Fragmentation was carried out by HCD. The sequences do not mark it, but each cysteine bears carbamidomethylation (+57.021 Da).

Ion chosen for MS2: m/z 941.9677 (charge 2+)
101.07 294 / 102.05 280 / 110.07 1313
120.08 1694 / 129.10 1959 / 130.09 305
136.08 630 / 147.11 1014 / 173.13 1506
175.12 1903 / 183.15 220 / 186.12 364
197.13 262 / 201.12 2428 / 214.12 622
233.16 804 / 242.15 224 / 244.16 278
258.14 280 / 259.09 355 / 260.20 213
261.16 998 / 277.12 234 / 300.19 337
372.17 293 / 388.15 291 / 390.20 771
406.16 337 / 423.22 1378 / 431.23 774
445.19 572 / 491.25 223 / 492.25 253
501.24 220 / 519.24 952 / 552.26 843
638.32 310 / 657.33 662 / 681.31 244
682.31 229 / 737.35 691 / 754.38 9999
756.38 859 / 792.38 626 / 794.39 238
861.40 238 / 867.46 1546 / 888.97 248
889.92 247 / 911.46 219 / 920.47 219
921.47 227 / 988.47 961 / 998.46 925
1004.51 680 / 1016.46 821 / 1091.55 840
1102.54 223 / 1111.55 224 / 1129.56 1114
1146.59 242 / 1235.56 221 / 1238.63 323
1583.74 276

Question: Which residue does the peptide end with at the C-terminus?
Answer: Arginine, i.e. R.

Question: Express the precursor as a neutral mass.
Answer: A neutral mass of 1881.921 Da follows from (m/z − 1.00728) × 2.

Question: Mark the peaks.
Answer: 175.12 (y1 +R), 431.23 (y3 +QQ), 657.33 (y5 +PE), 754.38 (y6 +P), 867.46 (y7 +L), 1004.51 (y8 +H), 1091.55 (y9 +S), 1238.63 (y10 +F), 1583.74 (y13 +TED), 201.12 (b2 +TV), 300.19 (b3 +V), 792.38 (b7), 1016.46 (b9 +SH), 1129.56 (b10 +L), 737.35 (y6-NH3), 861.40 (b8-H2O), 998.46 (b9-H2O), 1111.55 (b10-H2O), 173.13 (a2), 988.47 (a9), 445.19 (int VTED), 101.07 (immonium Q), 102.05 (immonium E), 110.07 (immonium H), 120.08 (immonium F)

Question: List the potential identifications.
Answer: TVVTEDFSHLPPEQQR
How sure: very strong

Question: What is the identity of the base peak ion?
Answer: Peak at m/z 754.38, assigned y6: the last 6 residues (PPEQQR), charge 1+.